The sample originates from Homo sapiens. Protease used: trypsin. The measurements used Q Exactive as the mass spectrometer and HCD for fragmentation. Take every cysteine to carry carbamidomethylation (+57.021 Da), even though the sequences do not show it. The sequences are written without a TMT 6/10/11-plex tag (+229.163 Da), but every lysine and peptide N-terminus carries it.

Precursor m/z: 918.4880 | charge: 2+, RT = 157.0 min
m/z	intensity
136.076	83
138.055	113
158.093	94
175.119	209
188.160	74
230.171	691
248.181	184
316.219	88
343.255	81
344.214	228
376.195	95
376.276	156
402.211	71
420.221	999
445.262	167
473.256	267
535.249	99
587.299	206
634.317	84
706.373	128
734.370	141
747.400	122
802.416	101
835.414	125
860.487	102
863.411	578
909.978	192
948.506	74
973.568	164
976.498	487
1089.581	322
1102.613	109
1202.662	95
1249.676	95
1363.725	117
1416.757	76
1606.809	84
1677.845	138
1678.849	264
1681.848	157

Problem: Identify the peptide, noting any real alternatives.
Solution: NENFEIIIVDTSGR (0.99)

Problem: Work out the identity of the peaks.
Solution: {"158.093": "y1-NH3", "175.119": "y1", "230.171": "intact tag", "316.219": "a1", "344.214": "b1", "402.211": "y4-H2O", "420.221": "y4", "445.262": "a2", "473.256": "b2", "535.249": "y5", "587.299": "b3", "634.317": "y6", "706.373": "a4", "734.370": "b4", "747.400": "y7", "835.414": "a5", "860.487": "y8", "863.411": "b5", "909.978": "parent-NH3 2+", "948.506": "a6", "973.568": "y9", "976.498": "b6", "1089.581": "b7", "1102.613": "y10", "1202.662": "b8", "1249.676": "y11", "1363.725": "y12", "1416.757": "b10"}

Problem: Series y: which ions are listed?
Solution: y1, y4, y5, y6, y7, y8, y9, y10, y11 and y12.

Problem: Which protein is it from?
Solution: Signal recognition particle subunit SRP54 (SRP54, P61011), residues 181 to 194.

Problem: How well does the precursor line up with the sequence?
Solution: Compared with the calculated m/z (918.4887), the error amounts to -0.7 ppm.

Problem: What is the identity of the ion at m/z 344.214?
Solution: The peak at m/z 344.214 is b1: the first residue (N), charge 1+.